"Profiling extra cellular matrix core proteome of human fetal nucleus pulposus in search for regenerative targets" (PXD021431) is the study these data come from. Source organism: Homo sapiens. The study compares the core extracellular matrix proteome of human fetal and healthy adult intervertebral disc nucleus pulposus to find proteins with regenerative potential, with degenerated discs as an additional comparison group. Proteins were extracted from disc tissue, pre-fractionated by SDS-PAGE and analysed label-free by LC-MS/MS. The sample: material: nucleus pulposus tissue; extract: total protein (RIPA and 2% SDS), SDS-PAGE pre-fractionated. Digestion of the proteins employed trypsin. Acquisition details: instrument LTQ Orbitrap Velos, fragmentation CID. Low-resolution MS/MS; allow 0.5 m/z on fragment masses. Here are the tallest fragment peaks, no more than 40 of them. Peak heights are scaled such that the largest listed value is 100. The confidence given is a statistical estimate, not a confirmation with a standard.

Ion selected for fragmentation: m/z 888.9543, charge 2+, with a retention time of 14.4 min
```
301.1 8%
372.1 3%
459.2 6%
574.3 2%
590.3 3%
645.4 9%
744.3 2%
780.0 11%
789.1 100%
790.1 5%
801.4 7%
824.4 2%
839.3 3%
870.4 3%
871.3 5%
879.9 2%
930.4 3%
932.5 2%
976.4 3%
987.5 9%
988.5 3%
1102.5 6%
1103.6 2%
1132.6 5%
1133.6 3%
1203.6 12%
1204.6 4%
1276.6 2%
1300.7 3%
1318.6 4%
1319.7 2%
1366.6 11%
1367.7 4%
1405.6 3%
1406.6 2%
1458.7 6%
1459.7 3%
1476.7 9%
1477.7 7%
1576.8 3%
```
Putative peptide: VTPIYTDGEGVSVSAPGK
How sure: firm, 99%
Chemical formula: C78H125N19O28; Precursor mass error: -0.1 ppm; Share of listed intensity explained: 91%; Bond coverage: 13 of 17; Precursor neutral mass: 1775.894 Da; Order taken from the database: P3-I4, S12-V13, P16-K18
Ion assignments:
y3 301.1
y4 372.1
y5 459.2
y7 645.4
y8 744.3
y9 801.4
y10 930.4
y11 987.5
y12 1102.5
y13 1203.6
y14 1366.6
y16 1576.8
y16(2+) 789.1
y17(2+) 839.3
b5 574.3
b9 976.4
b11 1132.6
b13 1318.6
b14 1405.6
b15 1476.7
y16-H2O(2+) 780.0
b13-H2O 1300.7
b15-H2O 1458.7
precursor-H2O(2+) 879.9
y11 13C 988.5
y12 13C 1103.6
b11 13C 1133.6
y13 13C 1204.6
b13 13C 1319.7
y14 13C 1367.7
b14 13C 1406.6
b15 13C 1477.7